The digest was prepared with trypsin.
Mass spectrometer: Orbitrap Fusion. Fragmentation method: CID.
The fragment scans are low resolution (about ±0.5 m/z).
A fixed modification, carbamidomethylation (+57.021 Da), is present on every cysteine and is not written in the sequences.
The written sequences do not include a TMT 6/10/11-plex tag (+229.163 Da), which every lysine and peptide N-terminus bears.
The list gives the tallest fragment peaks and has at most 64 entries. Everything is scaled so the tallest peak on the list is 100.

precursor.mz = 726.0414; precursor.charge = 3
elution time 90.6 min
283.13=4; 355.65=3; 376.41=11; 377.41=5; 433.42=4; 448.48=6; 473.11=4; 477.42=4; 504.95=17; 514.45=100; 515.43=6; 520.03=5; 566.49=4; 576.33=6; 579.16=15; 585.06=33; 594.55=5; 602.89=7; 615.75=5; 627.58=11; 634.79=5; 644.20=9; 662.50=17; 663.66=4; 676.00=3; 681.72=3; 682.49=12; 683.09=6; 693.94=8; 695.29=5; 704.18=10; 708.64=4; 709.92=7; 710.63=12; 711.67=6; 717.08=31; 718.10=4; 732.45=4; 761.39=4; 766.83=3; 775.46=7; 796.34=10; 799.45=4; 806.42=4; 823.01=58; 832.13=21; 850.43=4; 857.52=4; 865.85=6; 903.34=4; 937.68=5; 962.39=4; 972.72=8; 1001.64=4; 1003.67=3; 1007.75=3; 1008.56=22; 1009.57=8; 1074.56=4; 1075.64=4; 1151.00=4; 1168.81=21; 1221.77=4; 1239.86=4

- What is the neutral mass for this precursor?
  2175.102 Da = 3 × (m/z − 1.00728).

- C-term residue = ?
  Arginine (R)

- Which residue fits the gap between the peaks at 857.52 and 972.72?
  The interval measures 115.20 and matches aspartate (D), residue mass 115.03.

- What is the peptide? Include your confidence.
  SYVM[+15.9949]PNAPVDETIPLER [99%]

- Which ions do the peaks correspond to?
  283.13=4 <?>; 355.65=3 <?>; 376.41=11 <?>; 377.41=5 <?>; 433.42=4 <?>; 448.48=6 <?>; 473.11=4 <?>; 477.42=4 <?>; 504.95=17 <b7++>; 514.45=100 <y4>; 515.43=6 <y4 M+1>; 520.03=5 <?>; 566.49=4 <?>; 576.33=6 <?>; 579.16=15 <?>; 585.06=33 <y10++>; 594.55=5 <?>; 602.89=7 <?>; 615.75=5 <?>; 627.58=11 <y5>; 634.79=5 <?>; 644.20=9 <?>; 662.50=17 <?>; 663.66=4 <?>; 676.00=3 <?>; 681.72=3 <?>; 682.49=12 <?>; 683.09=6 <?>; 693.94=8 <?>; 695.29=5 <?>; 704.18=10 <?>; 708.64=4 <?>; 709.92=7 <?>; 710.63=12 <y6-H2O>; 711.67=6 <y6-H2O M+1>; 717.08=31 <y13-H2O++>; 718.10=4 <?>; 732.45=4 <?>; 761.39=4 <?>; 766.83=3 <?>; 775.46=7 <b12++>; 796.34=10 <?>; 799.45=4 <y14++>; 806.42=4 <?>; 823.01=58 <b13-H2O++>; 832.13=21 <b13++>; 850.43=4 <?>; 857.52=4 <y7>; 865.85=6 <?>; 903.34=4 <?>; 937.68=5 <b6>; 962.39=4 <?>; 972.72=8 <y8>; 1001.64=4 <b16++>; 1003.67=3 <?>; 1007.75=3 <?>; 1008.56=22 <b7>; 1009.57=8 <b7 M+1>; 1074.56=4 <?>; 1075.64=4 <?>; 1151.00=4 <?>; 1168.81=21 <y10>; 1221.77=4 <?>; 1239.86=4 <y11>

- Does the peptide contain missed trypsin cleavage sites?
  No site was missed.

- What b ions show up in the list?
  b6, b7, b12, b13 and b16.